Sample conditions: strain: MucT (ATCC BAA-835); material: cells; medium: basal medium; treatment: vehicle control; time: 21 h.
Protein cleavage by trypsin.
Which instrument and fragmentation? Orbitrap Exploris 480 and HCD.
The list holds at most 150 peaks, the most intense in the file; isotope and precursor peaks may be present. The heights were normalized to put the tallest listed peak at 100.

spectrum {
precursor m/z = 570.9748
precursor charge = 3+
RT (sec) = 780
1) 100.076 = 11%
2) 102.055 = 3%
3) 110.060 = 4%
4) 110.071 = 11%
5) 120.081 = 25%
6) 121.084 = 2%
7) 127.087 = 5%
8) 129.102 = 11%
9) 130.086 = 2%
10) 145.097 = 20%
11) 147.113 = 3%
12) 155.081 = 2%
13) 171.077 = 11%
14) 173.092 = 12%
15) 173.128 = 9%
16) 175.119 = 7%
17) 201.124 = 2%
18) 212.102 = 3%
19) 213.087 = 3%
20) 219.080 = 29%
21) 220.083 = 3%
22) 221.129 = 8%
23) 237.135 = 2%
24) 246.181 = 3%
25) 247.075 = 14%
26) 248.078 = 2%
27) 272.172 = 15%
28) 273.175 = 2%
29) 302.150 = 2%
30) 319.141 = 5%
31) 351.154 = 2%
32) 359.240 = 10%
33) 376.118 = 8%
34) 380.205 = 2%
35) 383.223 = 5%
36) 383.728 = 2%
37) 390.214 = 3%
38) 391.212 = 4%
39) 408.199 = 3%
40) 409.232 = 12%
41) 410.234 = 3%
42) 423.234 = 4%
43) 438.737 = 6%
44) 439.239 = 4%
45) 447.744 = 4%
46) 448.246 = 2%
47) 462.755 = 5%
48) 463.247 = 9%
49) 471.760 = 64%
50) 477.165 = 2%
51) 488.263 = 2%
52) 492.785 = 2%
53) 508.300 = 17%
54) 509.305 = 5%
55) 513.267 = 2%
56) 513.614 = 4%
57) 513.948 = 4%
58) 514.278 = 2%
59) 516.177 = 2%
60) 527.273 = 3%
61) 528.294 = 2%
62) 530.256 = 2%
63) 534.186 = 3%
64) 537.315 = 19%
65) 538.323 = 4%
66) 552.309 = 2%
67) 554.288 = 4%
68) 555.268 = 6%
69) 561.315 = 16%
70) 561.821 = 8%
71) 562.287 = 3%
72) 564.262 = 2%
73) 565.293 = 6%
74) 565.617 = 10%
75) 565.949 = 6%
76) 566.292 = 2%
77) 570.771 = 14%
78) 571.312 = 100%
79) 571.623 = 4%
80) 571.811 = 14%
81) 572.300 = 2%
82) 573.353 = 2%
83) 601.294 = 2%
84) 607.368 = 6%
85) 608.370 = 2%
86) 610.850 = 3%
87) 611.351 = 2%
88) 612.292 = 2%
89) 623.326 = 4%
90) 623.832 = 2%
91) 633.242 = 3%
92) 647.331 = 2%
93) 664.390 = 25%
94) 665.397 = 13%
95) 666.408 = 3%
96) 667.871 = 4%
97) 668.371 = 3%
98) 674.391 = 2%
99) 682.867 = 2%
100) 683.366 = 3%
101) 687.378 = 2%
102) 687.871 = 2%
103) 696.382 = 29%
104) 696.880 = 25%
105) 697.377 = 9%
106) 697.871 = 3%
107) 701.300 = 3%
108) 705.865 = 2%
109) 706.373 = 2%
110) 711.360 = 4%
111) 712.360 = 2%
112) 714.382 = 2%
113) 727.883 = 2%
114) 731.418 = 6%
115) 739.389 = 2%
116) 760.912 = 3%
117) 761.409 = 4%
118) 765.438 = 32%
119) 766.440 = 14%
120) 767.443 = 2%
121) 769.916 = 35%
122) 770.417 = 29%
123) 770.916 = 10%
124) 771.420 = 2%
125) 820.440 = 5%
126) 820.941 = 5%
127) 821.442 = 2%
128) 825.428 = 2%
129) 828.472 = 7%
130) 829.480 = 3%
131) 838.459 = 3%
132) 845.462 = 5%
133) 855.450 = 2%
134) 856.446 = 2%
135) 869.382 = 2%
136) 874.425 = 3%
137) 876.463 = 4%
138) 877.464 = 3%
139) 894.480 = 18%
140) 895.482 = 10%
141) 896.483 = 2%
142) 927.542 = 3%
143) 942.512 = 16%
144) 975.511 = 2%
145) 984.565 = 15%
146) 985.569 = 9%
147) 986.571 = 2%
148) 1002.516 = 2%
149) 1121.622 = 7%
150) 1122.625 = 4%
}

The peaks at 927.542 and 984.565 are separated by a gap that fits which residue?
That is a gap of 57.023, so it matches glycine (G) (residue mass 57.021).

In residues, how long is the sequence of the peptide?
16 amino acid residues.

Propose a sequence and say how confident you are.
ATFGNVHGVYKPGHVK
P(correct): 99%
Not ruled out: -

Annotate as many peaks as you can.
  110.071 imm(H)
  120.081 imm(F)
  121.084 imm(F) 13C
  129.102 y1-H2O
  130.086 y1-NH3
  145.097 a2
  147.113 y1
  155.081 b2-H2O
  173.092 b2
  246.181 y2
  302.150 b3-H2O
  319.141 internal FGN
  391.212 internal PGHV
  408.199 internal GNVH
  423.234 y4-NH3
  492.785 y9 2+
  513.614 y14 3+
  513.948 y14 3+ 13C
  514.278 y14 3+ 13C2
  537.315 y5
  538.323 y5 13C
  561.315 y10 2+
  561.821 y10 2+ 13C
  565.293 precursor-NH3 3+
  610.850 y11 2+
  611.351 y11 2+ 13C
  667.871 y12 2+
  668.371 y12 2+ 13C
  687.871 y13-NH3 2+
  696.382 y13 2+
  696.880 y13 2+ 13C
  697.377 y13 2+ 13C2
  761.409 y14-NH3 2+
  769.916 y14 2+
  770.417 y14 2+ 13C
  770.916 y14 2+ 13C2
  771.420 y14 2+ 13C3
  820.440 y15 2+
  820.941 y15 2+ 13C
  821.442 y15 2+ 13C2
  828.472 y7
  829.480 y7 13C
  927.542 y8
  984.565 y9
  985.569 y9 13C
  986.571 y9 13C2
  1121.622 y10
  1122.625 y10 13C